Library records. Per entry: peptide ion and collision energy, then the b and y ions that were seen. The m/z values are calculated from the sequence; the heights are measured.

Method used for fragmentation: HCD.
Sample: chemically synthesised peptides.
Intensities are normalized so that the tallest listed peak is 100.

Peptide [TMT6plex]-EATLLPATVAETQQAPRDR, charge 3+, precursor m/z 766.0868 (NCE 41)
175.119 [38] (y1)
272.154 [7] (y4^2+)
290.146 [6] (y2)
307.672 [4] (y5^2+)
359.213 [24] (b1)
371.701 [3] (y6^2+)
430.250 [16] (b2)
435.731 [1] (y7^2+)
486.254 [12] (y8^2+)
531.298 [55] (b3)
543.300 [4] (y4)
586.294 [6] (y10^2+)
614.337 [1] (y5)
635.829 [2] (y11^2+)
644.382 [90] (b4)
686.352 [2] (y12^2+)
742.395 [2] (y6)
757.466 [100] (b5)
770.397 [14] (y14^2+)
826.939 [5] (y15^2+)
870.454 [2] (y7)
883.481 [2] (y16^2+)
925.556 [5] (b7)
969.524 [3] (y18^2+)
971.502 [3] (y8)
1026.603 [4] (b8)
1100.544 [2] (y9)
1171.581 [2] (y10)
1539.787 [2] (y14)

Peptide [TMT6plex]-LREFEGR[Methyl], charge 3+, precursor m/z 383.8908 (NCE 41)
189.135 [67] (y1)
246.156 [100] (y2)
250.181 [20] (b2^2+)
314.703 [7] (b3^2+)
343.254 [47] (b1)
375.199 [52] (y3)
388.237 [3] (b4^2+)
404.209 [5] (y6^2+)
481.269 [2] (b6^2+)
522.267 [37] (y4)
651.310 [29] (y5)
807.411 [2] (y6)

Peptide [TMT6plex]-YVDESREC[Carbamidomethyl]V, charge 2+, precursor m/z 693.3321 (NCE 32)
118.086 [2] (y1)
278.117 [25] (y2)
393.234 [38] (b1)
407.159 [3] (y3)
490.256 [27] (b6^2+)
492.302 [20] (b2)
554.777 [22] (b7^2+)
563.261 [3] (y4)
607.329 [100] (b3)
634.793 [20] (b8^2+)
650.293 [70] (y5)
736.371 [59] (b4)
779.335 [84] (y6)
823.404 [11] (b5)
894.362 [23] (y7)
993.431 [30] (y8)

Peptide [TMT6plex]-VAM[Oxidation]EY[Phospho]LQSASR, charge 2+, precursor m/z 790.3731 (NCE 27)
175.119 [29] (y1)
262.151 [24] (y2)
329.239 [100] (b1)
333.188 [16] (y3)
400.276 [46] (b2)
420.220 [19] (y4)
547.311 [8] (b3)
548.279 [8] (y5)
676.354 [17] (b4)
904.392 [15] (y7)
919.383 [10] (b5)
1032.467 [11] (b6)
1033.435 [16] (y8)
1160.526 [16] (b7)
1180.470 [14] (y9)
1251.508 [37] (y10)
1318.595 [8] (b9)

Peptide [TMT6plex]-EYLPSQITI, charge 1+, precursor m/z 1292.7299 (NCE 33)
233.150 [2] (y2)
359.213 [30] (b1)
522.276 [89] (b2)
635.360 [100] (b3)
658.377 [8] (y6)
732.413 [4] (b4)
819.445 [12] (b5)
947.504 [31] (b6)
1060.588 [15] (b7)
1161.635 [5] (b8)

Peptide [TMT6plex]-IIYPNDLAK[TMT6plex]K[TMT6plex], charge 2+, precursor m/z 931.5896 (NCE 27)
343.254 [65] (b1)
376.276 [16] (y1)
456.338 [83] (b2)
619.402 [100] (b3)
622.392 [30] (y7^2+)
703.924 [21] (y8^2+)
733.534 [8] (y2)
743.955 [10] (b9^2+)
760.466 [24] (y9^2+)
804.571 [9] (y3)
830.497 [4] (b5)
917.655 [52] (y4)
945.524 [44] (b6)
1032.682 [5] (y5)
1058.608 [4] (b7)
1129.646 [6] (b8)
1146.725 [4] (y6)
1243.777 [75] (y7)
1406.841 [30] (y8)
1486.903 [4] (b9)
1519.925 [22] (y9)

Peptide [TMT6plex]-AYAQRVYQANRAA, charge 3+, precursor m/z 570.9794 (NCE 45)
161.092 [14] (y2)
301.207 [73] (b1)
317.193 [13] (y3)
410.237 [40] (b5^2+)
431.236 [18] (y4)
459.772 [13] (b6^2+)
464.271 [100] (b2)
502.273 [39] (y5)
535.308 [90] (b3)
541.303 [24] (b7^2+)
605.333 [44] (b8^2+)
630.332 [45] (y6)
640.851 [14] (b9^2+)
663.366 [36] (b4)
697.873 [19] (b10^2+)
793.395 [64] (y7)
892.464 [30] (y8)

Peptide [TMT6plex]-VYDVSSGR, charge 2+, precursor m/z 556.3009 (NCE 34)
175.119 [52] (y1)
232.140 [6] (y2)
319.172 [6] (y3)
329.239 [29] (b1)
406.204 [10] (y4)
492.302 [10] (b2)
505.273 [94] (y5)
607.329 [100] (b3)
620.300 [10] (y6)
706.397 [20] (b4)
783.363 [28] (y7)
793.429 [14] (b5)
880.461 [5] (b6)

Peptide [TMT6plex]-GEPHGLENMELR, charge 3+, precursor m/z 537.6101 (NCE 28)
175.119 [9] (y1)
287.192 [2] (b1)
288.203 [36] (y2)
325.677 [66] (b4^2+)
354.187 [70] (b5^2+)
410.729 [23] (b6^2+)
416.234 [100] (b2)
417.246 [18] (y3)
475.251 [25] (b7^2+)
513.287 [25] (b3)
532.272 [39] (b8^2+)
548.286 [5] (y4)
549.772 [14] (y9^2+)
597.792 [7] (b9^2+)
598.298 [55] (y10^2+)
650.346 [7] (b4)
662.329 [36] (y5)
662.819 [14] (y11^2+)
718.856 [2] (b11^2+)
791.372 [20] (y6)
904.456 [9] (y7)
961.477 [41] (y8)